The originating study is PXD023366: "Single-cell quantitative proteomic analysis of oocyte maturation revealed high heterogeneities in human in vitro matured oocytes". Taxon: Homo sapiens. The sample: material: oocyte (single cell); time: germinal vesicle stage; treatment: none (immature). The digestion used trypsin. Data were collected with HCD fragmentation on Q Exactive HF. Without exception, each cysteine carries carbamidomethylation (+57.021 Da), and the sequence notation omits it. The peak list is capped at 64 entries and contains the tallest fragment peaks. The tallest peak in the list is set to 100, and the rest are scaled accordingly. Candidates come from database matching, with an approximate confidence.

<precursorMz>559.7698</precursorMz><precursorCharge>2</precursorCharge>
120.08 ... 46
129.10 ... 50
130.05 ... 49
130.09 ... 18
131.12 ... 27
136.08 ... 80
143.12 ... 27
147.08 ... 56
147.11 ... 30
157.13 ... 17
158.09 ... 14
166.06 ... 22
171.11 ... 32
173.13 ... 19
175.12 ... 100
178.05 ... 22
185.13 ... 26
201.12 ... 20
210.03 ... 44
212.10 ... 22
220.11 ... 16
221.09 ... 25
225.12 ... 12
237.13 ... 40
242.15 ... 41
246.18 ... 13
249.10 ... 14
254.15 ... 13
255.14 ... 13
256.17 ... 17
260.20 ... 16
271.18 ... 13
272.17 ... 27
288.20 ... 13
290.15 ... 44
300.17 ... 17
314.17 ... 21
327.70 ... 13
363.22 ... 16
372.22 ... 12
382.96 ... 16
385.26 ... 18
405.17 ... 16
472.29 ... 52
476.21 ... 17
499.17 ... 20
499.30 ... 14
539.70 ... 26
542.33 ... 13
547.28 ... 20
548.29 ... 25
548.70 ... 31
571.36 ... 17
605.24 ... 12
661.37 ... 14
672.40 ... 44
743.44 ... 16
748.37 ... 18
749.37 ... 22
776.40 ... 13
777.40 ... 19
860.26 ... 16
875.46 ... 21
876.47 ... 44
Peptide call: unassigned